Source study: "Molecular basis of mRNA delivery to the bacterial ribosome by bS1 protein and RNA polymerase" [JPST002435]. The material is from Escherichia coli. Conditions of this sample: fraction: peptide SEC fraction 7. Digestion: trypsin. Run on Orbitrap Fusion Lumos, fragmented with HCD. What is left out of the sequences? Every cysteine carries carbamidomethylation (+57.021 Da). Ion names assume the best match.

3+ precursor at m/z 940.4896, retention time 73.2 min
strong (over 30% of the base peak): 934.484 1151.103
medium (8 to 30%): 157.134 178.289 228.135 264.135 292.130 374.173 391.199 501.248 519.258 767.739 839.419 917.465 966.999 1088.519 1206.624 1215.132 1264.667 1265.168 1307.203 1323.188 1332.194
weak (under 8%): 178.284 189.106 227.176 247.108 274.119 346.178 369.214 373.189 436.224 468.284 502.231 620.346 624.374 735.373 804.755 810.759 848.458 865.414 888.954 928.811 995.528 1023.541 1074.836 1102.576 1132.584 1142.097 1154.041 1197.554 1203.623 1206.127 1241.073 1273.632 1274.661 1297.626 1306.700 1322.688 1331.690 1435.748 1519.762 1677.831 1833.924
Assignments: y4 = 436.224; y6 +AL = 620.346; y7 +D = 735.373; y8 +I = 848.458; y9 +F = 995.528; y10 +H = 1132.584; y11 +A = 1203.623; y12 +A = 1274.661; y15 +GST = 1519.762; y17 +GT = 1677.831; y17^2 = 839.419; y18^2 +V = 888.954; y19 +G = 1833.924; y19^2 = 917.465; y20^2 +V = 966.999; y21^2 +I = 1023.541; y23^2 +GT = 1102.576; y24^2 +P = 1151.103; y25^2 +Q = 1215.132; y26^2 +V = 1264.667; b2 +QY = 292.130; b3 +V = 391.199; b4 +Q = 519.258; y24-H2O^2 = 1142.097; y25-H2O^2 = 1206.127; y25-NH3^2 = 1206.624; b2-H2O = 274.119; b3-H2O = 373.189; b3-NH3 = 374.173; b4-H2O = 501.248; b4-NH3 = 502.231; a2 = 264.135; precursor-H2O^3 = 934.484; internal VQ = 228.135; internal PGTI = 369.214; internal PGTIV = 468.284; y26^2+i = 1265.168
Proposed sequence: QYVQPGTIVGVGTGSTAAHFIDALGTMK, 99%
Elemental formula: C125H199N33O39S
Share of listed intensity explained: 69%
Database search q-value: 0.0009
Source protein: Ribose-5-phosphate isomerase A (rpiA, P0A7Z2)
Residues: 16-43
Species: Escherichia coli
Termini: one end was not made by the enzyme
Stretches of unproven order: Q1-Y2, G6-T7, G12-T13, G14-T16, A23-L24, G25-K28